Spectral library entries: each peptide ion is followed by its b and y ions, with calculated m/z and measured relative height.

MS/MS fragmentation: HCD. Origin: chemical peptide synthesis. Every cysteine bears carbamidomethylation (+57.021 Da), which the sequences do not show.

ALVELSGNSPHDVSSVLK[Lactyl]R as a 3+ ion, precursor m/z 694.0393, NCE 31
- 175.119 | 94% [y1]
- 185.128 | 100% [b2]
- 284.197 | 20% [b3]
- 375.235 | 10% [y2]
- 413.239 | 14% [b4]
- 488.319 | 21% [y3]
- 556.807 | 2% [y9²⁺]
- 587.388 | 9% [y4]
- 605.333 | 47% [y10²⁺]
- 613.356 | 5% [b6]
- 648.849 | 6% [y11²⁺]
- 660.333 | 1% [b13²⁺]
- 674.420 | 18% [y5]
- 734.381 | 25% [y13²⁺]
- 747.365 | 4% [b15²⁺]
- 761.452 | 32% [y6]
- 777.897 | 55% [y14²⁺]
- 834.439 | 64% [y15²⁺]
- 860.520 | 7% [y7]
- 898.961 | 52% [y16²⁺]
- 948.495 | 21% [y17²⁺]
- 953.499 | 10% [b18²⁺]
- 968.505 | 1% [b10]
- 975.547 | 29% [y8]
- 1209.659 | 39% [y10]
- 1296.691 | 2% [y11]

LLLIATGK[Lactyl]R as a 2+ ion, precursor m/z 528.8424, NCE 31
- 175.119 | 16% [y1]
- 227.175 | 100% [b2]
- 267.156 | 1% [y4²⁺]
- 302.674 | 1% [y5²⁺]
- 340.259 | 25% [b3]
- 375.235 | 2% [y2]
- 415.758 | 1% [y7²⁺]
- 432.257 | 12% [y3]
- 453.344 | 1% [b4]
- 472.300 | 1% [y8²⁺]
- 533.304 | 25% [y4]
- 604.341 | 82% [y5]
- 717.425 | 55% [y6]
- 830.509 | 49% [y7]
- 943.594 | 4% [y8]

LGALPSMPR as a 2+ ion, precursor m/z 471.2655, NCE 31
- 171.113 | 51% [b2]
- 175.119 | 41% [y1]
- 242.150 | 72% [b3]
- 272.172 | 6% [y2]
- 386.213 | 1% [y7²⁺]
- 403.212 | 10% [y3]
- 490.244 | 10% [y4]
- 587.297 | 100% [y5]
- 700.381 | 15% [y6]
- 767.412 | 1% [b8]
- 771.418 | 9% [y7]
- 828.440 | 15% [y8]

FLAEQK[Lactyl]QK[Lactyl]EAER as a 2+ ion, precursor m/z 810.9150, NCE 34
- 175.119 | 99% [y1]
- 261.160 | 72% [b2]
- 332.197 | 27% [b3]
- 375.199 | 39% [y3]
- 504.241 | 38% [y4]
- 704.357 | 55% [y5]
- 832.416 | 91% [y6]
- 1032.532 | 65% [y7]
- 1160.591 | 77% [y8]
- 1289.633 | 56% [y9]
- 1360.670 | 100% [y10]

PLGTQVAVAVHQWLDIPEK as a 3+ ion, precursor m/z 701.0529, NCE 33
- 147.113 | 20% [y1]
- 211.144 | 37% [b2]
- 268.166 | 15% [b3]
- 276.155 | 8% [y2]
- 369.213 | 7% [b4]
- 373.208 | 100% [y3]
- 486.292 | 35% [y4]
- 497.272 | 9% [b5]
- 537.309 | 3% [b11²⁺]
- 583.304 | 9% [y9²⁺]
- 596.340 | 9% [b6]
- 632.838 | 1% [y10²⁺]
- 667.377 | 7% [b7]
- 694.378 | 3% [b13²⁺]
- 714.403 | 7% [y6]
- 717.891 | 4% [y12²⁺]
- 750.920 | 1% [b14²⁺]
- 753.409 | 6% [y13²⁺]
- 766.446 | 6% [b8]
- 802.943 | 4% [y14²⁺]
- 808.433 | 15% [b15²⁺]
- 837.483 | 8% [b9]
- 900.483 | 13% [y7]
- 917.497 | 2% [y16²⁺]
- 936.551 | 4% [b10]
- 946.007 | 11% [y17²⁺]
- 1002.549 | 6% [y18²⁺]
- 1028.541 | 11% [y8]
- 1073.610 | 3% [b11]
- 1165.600 | 17% [y9]
- 1201.669 | 8% [b12]
- 1264.668 | 7% [y10]
- 1335.706 | 13% [y11]
- 1434.774 | 7% [y12]
- 1505.811 | 8% [y13]
- 1604.880 | 2% [y14]
- 1615.859 | 1% [b15]

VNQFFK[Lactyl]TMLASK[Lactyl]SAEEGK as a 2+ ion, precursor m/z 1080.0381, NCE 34
- 147.113 | 14% [y1]
- 204.134 | 40% [y2]
- 214.119 | 50% [b2]
- 333.177 | 32% [y3]
- 342.177 | 85% [b3]
- 462.219 | 28% [y4]
- 489.246 | 27% [b4]
- 533.257 | 41% [y5]
- 620.289 | 96% [y6]
- 636.314 | 12% [b5]
- 820.405 | 44% [y7]
- 907.437 | 81% [y8]
- 978.474 | 100% [y9]
- 978.475 | 100% [b16²⁺]
- 1091.558 | 49% [y10]
- 1222.598 | 43% [y11]
- 1323.646 | 67% [y12]
- 1523.762 | 33% [y13]
- 1670.831 | 26% [y14]

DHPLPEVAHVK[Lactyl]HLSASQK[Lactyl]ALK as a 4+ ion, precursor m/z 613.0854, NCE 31
- 127.050 | 35% [b2²⁺]
- 147.113 | 14% [y1]
- 253.093 | 100% [b2]
- 260.197 | 7% [y2]
- 280.645 | 5% [b5²⁺]
- 331.234 | 5% [y3]
- 345.166 | 9% [b6²⁺]
- 350.146 | 5% [b3]
- 394.701 | 1% [b7²⁺]
- 452.759 | 4% [y8²⁺]
- 478.249 | 6% [b12³⁺]
- 509.301 | 3% [y9²⁺]
- 515.944 | 10% [b13³⁺]
- 531.350 | 8% [y4]
- 577.830 | 14% [y10²⁺]
- 587.672 | 3% [y15³⁺]
- 640.331 | 8% [b17³⁺]
- 659.409 | 4% [y5]
- 663.037 | 25% [y17³⁺]
- 677.888 | 6% [y11²⁺]
- 689.325 | 17% [b6]
- 716.870 | 9% [b12²⁺]
- 727.422 | 18% [y12²⁺]
- 733.083 | 3% [y19³⁺]
- 746.441 | 8% [y6]
- 768.410 | 8% [b20³⁺]
- 788.394 | 4% [b7]
- 795.952 | 6% [y13²⁺]
- 817.478 | 15% [y7]
- 831.470 | 8% [y14²⁺]
- 881.005 | 6% [y15²⁺]
- 904.510 | 35% [y8]
- 945.526 | 2% [y16²⁺]
- 959.992 | 2% [b17²⁺]
- 994.052 | 50% [y17²⁺]
- 1017.594 | 5% [y9]
- 1154.653 | 5% [y10]
- 1453.837 | 1% [y12]